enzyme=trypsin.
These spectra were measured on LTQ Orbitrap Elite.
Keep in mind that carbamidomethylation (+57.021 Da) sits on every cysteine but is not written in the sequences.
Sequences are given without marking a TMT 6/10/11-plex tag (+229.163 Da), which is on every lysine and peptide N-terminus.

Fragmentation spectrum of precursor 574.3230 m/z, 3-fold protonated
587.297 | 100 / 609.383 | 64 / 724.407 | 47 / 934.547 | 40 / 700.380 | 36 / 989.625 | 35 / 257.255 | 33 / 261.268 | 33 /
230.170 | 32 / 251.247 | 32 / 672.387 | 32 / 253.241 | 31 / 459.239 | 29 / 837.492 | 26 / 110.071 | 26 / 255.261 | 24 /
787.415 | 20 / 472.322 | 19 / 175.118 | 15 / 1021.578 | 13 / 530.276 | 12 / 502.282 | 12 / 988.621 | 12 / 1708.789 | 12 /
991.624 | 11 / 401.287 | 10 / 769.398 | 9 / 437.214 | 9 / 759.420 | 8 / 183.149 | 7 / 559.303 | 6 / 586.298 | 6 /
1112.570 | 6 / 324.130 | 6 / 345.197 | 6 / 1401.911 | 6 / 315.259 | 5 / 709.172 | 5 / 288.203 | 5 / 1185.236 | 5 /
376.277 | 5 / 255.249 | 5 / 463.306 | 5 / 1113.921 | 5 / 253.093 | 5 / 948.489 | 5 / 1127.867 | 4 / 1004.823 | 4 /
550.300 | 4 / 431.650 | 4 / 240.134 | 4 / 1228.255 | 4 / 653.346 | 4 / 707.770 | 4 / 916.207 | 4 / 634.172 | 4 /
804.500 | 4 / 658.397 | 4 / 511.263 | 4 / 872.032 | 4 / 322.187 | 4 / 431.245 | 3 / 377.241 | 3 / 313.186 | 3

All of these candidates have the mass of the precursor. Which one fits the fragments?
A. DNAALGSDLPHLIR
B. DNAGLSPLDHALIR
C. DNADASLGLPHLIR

B
The b and y ions that match come to 6 for A, 16 for B and 6 for C.

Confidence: 0.99
Fragment assignments: 587.297: b4 | 609.383: y5 | 724.407: y6 | 934.547: y8 | 700.380: b5 | 230.170: whole tag | 672.387: a5 | 459.239: b2 | 837.492: y7 | 110.071: imm. H | 787.415: b6 | 472.322: y4 | 175.118: y1 | 1021.578: y9 | 530.276: b3 | 502.282: a3 | 401.287: y3 | 769.398: b6-H2O | 437.214: int(LDHA) | 759.420: a6 | 559.303: a4 | 1112.570: b9 | 324.130: int(DHA) | 345.197: b1 | 288.203: y2 | 253.093: int(DH) | 322.187: int(HAL) | 431.245: a2